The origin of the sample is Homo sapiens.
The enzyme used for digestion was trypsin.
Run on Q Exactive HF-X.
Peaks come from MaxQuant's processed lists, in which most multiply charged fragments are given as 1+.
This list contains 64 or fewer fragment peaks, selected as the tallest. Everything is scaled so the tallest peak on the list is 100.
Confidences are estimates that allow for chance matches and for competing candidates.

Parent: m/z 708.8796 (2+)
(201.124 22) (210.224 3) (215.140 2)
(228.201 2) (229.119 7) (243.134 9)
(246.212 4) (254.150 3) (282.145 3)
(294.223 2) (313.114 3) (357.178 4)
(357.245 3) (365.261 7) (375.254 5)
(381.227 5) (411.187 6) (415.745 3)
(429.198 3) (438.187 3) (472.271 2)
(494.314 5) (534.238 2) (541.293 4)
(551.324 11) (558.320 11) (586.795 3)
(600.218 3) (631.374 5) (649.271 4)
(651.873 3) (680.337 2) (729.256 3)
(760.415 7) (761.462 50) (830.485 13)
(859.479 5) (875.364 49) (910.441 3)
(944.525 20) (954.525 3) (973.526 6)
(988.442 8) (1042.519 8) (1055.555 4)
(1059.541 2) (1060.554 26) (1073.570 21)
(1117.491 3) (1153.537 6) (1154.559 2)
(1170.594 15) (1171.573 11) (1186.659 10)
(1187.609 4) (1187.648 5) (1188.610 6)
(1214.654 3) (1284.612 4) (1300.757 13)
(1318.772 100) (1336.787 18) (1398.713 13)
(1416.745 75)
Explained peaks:
| m/z | ion |
|---|---|
| 294.223 | y2 |
| 365.261 | y3 |
| 551.324 | y5 |
| 761.462 | y7 |
| 1042.519 | y9 |
| 1284.612 | y11 |
| 246.212 | b2 |
| 375.254 | b3 |
| 830.485 | y8-H3PO4 |
| 910.441 | y8-H2O |
| 415.745 | y8-H3PO4++ |
| 944.525 | y9-H3PO4 |
| 1073.570 | y10-H3PO4 |
| 1153.537 | y10-H2O |
| 1186.659 | y11-H3PO4 |
| 228.201 | b2-H2O |
| 357.245 | b3-H2O |
| 472.271 | b4-NH3 |
| 558.320 | b5-H3PO4 |
| 954.525 | b9-H3PO4 |
| 1416.745 | prec |
| 357.178 | int. LEN |
| 1154.559 | y10-H2O 13C |
| 1187.648 | y11-H3PO4 13C |
Best candidate: K[+4.0251]LENS[+79.9663]PLGEALR[+6.0201], probability 0.99
Elemental formula: C51[13C]6H96[2H]4N17O22P | Calculated mass: 1415.7419 Da | Intensity explained: 41% | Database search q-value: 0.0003 | Source protein: OCIA domain-containing protein 1 (OCIAD1, Q9NX40) | Location: 104-115 | Species: Homo sapiens | Precursor neutral mass: 1415.745 Da | Order not shown by the fragments: N4-S5, P6-L7, G8-E9, L11-R12